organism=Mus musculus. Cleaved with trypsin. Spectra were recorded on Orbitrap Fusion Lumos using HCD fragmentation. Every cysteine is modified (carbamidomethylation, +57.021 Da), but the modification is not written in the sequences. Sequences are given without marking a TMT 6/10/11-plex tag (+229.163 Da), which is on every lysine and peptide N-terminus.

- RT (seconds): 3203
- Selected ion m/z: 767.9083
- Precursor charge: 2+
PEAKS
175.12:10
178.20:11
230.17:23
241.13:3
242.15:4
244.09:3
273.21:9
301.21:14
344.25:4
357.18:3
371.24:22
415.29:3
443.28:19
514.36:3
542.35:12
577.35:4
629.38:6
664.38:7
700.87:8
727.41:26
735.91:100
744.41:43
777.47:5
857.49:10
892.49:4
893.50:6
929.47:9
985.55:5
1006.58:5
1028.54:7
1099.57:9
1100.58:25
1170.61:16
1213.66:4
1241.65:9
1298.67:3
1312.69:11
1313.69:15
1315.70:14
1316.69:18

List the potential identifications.
AAAVSDIQDLM(ox)R, 0.99

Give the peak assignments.
* 175.12 = y1
* 301.21 = b1
* 443.28 = b3
* 542.35 = b4
* 629.38 = b5
* 744.41 = b6
* 857.49 = b7
* 985.55 = b8
* 1100.58 = b9
* 1213.66 = b10
* 371.24 = y3-64
* 727.41 = y6-64
* 929.47 = y8-64
* 1028.54 = y9-64
* 1099.57 = y10-64
* 1170.61 = y11-64
* 273.21 = a1
* 344.25 = a2
* 415.29 = a3
* 514.36 = a4
* 735.91 = precursor-64^2
* 242.15 = int AAV
* 357.18 = int DIQ
* 230.17 = intact tag

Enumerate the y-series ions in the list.
y1.